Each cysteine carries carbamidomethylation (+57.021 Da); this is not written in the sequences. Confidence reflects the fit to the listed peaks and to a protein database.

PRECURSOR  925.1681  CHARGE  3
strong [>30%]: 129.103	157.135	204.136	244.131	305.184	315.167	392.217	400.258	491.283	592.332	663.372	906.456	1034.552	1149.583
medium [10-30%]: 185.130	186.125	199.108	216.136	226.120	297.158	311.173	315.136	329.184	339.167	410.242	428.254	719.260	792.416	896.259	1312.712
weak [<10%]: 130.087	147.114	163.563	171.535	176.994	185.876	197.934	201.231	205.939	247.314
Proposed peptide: ALSGVLEQDRVQSLKDKNEATVSTGK [0.99]
Monoisotopic mass: 2772.4618 Da
Matched intensity: 85%
Bonds covered: 14 of 25
Protein: HBS1-like protein (HBS1L, Q9Y450)
Measured neutral mass: 2772.482 Da
Labelled peaks: 147.11 [y1]; 204.14 [y2]; 305.18 [y3]; 392.22 [y4]; 491.28 [y5]; 592.33 [y6]; 663.37 [y7]; 792.42 [y8]; 906.46 [y9]; 1034.55 [y10]; 1149.58 [y11]; 185.13 [b2]; 329.18 [b4]; 428.25 [b5]; 129.10 [y1-H2O]; 130.09 [y1-NH3]; 186.13 [y2-H2O]; 311.17 [b4-H2O]; 410.24 [b5-H2O]; 157.14 [a2]; 400.26 [a5]; 216.14 [KD-CO internal]; 244.13 [KD internal]; 297.16 [VQS-H2O internal]; 315.17 [VQS internal]

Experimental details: The sample analysed here came from Homo sapiens. The proteins had been digested by trypsin. MS2 fragmentation method: HCD.